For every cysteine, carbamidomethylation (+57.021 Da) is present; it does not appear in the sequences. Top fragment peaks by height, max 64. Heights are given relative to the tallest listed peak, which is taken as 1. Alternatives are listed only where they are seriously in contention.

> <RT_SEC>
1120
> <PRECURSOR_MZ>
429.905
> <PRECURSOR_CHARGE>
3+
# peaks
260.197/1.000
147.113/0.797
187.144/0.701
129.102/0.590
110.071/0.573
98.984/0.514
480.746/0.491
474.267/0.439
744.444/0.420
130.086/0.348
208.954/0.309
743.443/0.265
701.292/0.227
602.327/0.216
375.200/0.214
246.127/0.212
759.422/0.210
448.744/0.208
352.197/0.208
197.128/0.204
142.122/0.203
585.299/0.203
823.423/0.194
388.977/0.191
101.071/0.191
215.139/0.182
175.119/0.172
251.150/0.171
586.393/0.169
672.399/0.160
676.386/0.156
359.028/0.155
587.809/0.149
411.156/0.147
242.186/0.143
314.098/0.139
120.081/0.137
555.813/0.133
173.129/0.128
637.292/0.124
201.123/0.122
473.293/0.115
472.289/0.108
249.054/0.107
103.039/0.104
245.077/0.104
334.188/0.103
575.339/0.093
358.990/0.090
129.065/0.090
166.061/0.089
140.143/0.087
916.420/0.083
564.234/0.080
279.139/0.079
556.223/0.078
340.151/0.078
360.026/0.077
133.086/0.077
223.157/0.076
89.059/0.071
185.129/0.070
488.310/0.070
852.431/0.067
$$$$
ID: ITLHM[+15.9949]TSLDLK [99%]
PTMs: oxidation on M5; Molecular formula: C56H98N14O18S; Calculated monoisotopic mass: 1286.6904 Da; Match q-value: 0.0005; Stretches of unproven order: L8-D9
Fragment ions:
* 110.071 = imm H
* 129.102 = y1-H2O+
* 130.086 = y1-NH3+
* 147.113 = y1+
* 187.144 = a2+
* 197.128 = b2-H2O+
* 215.139 = b2+
* 242.186 = y2-H2O+
* 260.197 = y2+
* 334.188 = internal TLH-H2O
* 352.197 = internal TLH
* 448.744 = y8-CH4SO++
* 480.746 = y8++
* 488.310 = y4+
* 555.813 = y10-CH4SO++
* 575.339 = y5+
* 587.809 = y10++
* 676.386 = y6+
* 759.422 = y7-CH4SO+
* 823.423 = y7+

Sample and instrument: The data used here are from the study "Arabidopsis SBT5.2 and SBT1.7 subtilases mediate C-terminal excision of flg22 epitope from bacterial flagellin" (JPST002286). Experimental condition: organism: Arabidopsis thaliana; strain: Columbia; material: native 2D gel piece of submerged culture medium; genotype: wild type; medium: B5 liquid medium with 1% sucrose; extract: in-gel Lys-C/trypsin digest; in-gel activity: highest active spot. The protease here was trypsin. Setup: Q Exactive, HCD.